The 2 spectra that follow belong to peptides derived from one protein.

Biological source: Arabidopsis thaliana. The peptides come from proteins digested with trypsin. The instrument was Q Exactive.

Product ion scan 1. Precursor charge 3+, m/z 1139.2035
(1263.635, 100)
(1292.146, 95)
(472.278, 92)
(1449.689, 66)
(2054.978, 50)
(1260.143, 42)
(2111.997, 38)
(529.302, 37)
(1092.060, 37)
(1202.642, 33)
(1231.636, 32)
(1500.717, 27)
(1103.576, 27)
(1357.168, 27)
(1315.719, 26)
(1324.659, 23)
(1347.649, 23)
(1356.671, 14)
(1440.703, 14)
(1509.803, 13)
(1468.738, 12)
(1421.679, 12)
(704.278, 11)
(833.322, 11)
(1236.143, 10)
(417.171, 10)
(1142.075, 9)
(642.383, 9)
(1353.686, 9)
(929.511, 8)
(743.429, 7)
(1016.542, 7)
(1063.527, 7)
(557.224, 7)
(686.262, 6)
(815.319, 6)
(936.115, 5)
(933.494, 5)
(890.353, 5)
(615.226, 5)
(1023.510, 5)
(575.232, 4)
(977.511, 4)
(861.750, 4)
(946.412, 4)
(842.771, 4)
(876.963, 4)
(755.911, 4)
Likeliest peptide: AESETGEEGPM(ox)VTESDIQH(cam)IVSSWTGIPVEK
Probability: 85%
What each peak is:
- 1263.635: y22^2+
- 1292.146: y23^2+
- 472.278: y4
- 1449.689: y26^2+
- 1260.143: y23-CH4SO^2+
- 1092.060: y19^2+
- 1202.642: y11
- 1231.636: y22-CH4SO^2+
- 1103.576: y10
- 1357.168: y24^2+ isotope
- 1315.719: y12
- 1324.659: y24-CH4SO^2+
- 1347.649: y24-H2O^2+
- 1356.671: y24^2+
- 1440.703: y26-H2O^2+
- 1509.803: y13
- 704.278: b7
- 833.322: b8
- 642.383: y6
- 929.511: y8
- 743.429: y7
- 1016.542: y9
- 557.224: b6-H2O
- 686.262: b7-H2O
- 815.319: b8-H2O
- 933.494: y16^2+
- 890.353: b9
- 575.232: b6

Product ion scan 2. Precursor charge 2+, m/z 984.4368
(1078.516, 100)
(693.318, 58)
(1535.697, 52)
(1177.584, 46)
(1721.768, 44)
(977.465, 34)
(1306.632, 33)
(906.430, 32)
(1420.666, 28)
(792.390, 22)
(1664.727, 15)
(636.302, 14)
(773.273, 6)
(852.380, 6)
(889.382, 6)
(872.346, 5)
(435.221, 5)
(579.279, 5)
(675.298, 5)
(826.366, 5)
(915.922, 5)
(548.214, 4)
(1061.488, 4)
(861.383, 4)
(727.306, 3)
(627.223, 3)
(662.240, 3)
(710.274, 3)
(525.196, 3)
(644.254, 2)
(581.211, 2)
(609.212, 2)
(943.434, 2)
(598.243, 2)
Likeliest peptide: M(ox)VGEN(deam)NEVTANVGGGSSSNK
Probability: 95%
What each peak is:
- 1078.516: y12
- 693.318: y8
- 1535.697: y16
- 1177.584: y13
- 1721.768: y18
- 977.465: y11
- 1306.632: y14
- 906.430: y10
- 1420.666: y15
- 792.390: y9
- 1664.727: y17
- 636.302: y7
- 773.273: b7-H2O
- 852.380: y18-H2O^2+
- 872.346: b8-H2O
- 435.221: y4
- 579.279: y6
- 675.298: y8-H2O
- 826.366: b8-CH4SO
- 1061.488: y12-NH3
- 861.383: y18^2+
- 662.240: b6

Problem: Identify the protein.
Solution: Chaperone protein ClpC1, chloroplastic (CLPC1, Q9FI56).

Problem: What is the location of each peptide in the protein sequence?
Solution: MVGENNEVTANVGGGSSSNK (234-253), AESETGEEGPMVTESDIQHIVSSWTGIPVEK (560-590).

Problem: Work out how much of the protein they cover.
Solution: Coverage 5% (51/929 residues).